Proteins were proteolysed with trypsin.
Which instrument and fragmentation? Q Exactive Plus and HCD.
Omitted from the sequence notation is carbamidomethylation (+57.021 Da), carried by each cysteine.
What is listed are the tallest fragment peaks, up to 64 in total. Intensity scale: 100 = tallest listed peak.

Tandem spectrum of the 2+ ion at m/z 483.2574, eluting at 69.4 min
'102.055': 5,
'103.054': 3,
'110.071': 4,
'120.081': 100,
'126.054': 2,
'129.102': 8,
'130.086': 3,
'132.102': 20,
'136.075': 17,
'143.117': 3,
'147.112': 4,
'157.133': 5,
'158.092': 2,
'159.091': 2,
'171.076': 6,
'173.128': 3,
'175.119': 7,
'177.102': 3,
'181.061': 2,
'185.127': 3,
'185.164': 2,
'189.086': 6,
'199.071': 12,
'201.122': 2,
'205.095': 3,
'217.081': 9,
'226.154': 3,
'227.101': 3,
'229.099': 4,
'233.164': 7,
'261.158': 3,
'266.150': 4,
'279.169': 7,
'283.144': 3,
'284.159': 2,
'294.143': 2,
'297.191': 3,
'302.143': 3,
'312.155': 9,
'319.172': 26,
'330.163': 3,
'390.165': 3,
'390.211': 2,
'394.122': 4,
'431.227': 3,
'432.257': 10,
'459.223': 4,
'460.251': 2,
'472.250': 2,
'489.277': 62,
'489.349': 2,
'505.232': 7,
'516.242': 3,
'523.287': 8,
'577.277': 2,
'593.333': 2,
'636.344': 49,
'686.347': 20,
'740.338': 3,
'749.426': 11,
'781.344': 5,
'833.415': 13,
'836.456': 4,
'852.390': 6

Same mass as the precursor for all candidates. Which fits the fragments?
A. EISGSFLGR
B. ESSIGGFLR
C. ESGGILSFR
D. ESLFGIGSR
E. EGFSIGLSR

It's D: ESLFGIGSR.

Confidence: firm, 99%
Peak labels:
ion	m/z
y1	175.12
y3	319.17
y4	432.26
y5	489.28
y6	636.34
y7	749.43
y8	836.46
b2	217.08
b3	330.16
y1-NH3	158.09
y3-NH3	302.14
y5-NH3	472.25
b2-H2O	199.07
b3-H2O	312.16
b4-H2O	459.22
b5-H2O	516.24
b7-H2O	686.35
a1	102.06
a2	189.09
SL-CO internal	173.13
FG-CO internal	177.10
SL internal	201.12
FG internal	205.10
LF-CO internal	233.16
LF internal	261.16
imm. F	120.08